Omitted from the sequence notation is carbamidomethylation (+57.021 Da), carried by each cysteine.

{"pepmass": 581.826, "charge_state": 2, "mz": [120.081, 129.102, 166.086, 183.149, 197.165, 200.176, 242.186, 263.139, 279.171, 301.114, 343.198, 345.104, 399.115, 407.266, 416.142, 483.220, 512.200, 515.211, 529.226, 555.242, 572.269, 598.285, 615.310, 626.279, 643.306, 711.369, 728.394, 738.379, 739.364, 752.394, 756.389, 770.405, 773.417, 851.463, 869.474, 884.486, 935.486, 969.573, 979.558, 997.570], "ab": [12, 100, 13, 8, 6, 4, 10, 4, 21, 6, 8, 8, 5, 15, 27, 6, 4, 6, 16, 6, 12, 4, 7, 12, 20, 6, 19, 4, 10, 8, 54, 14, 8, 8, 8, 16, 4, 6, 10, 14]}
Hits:
1. KVDNDAIKLF, probability 99%
Formula: C53H87N13O16; Explained intensity: 60%; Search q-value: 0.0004; Protein match: Small ribosomal subunit protein mS31 (mrps-31, Q09261); Residues: 223-232; Organism: Caenorhabditis elegans; Residues the ladder does not order: K1-V2, N4-D5
Fragment ions: 120.081: F immonium, 166.086: y1, 200.176: a2, 242.186: internal-IK, 279.171: y2, 301.114: internal-NDA, 343.198: b3, 345.104: internal-DND, 407.266: y3, 416.142: internal-DNDA, 555.242: b5-NH3, 572.269: b5, 615.310: a6, 626.279: b6-NH3, 643.306: b6, 728.394: a7, 738.379: b7-H2O, 739.364: b7-NH3, 756.389: b7, 884.486: b8, 935.486: y8, 969.573: a9, 979.558: b9-H2O, 997.570: b9

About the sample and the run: The sample was obtained from Caenorhabditis elegans. The study asks whether the disordered C-terminal domain of the synaptonemal complex protein SYP-4 carries phosphorylation sites that regulate meiotic crossovers in C. elegans. HA-tagged SYP-4 was immunoprecipitated from meiotic nuclei of synchronised young adults (three biological replicates; two trypsin-digested, one chymotrypsin-digested) and analysed for phosphosites. There are no treatment or genotype comparisons. Sample conditions: strain: syp-4::ha(ie29); gfp::cosa-1(meIs8); genotype: HA-tagged SYP-4, GFP-tagged COSA-1; material: meiotic nuclei from germline; time: young adult (48 hours after L1); medium: peptone-enriched nematode growth medium with E. coli OP50; treatment: bait: anti-HA antibody (SYP-4::HA); extract: anti-HA immunoprecipitation, in-gel digestion. The protease here was chymotrypsin.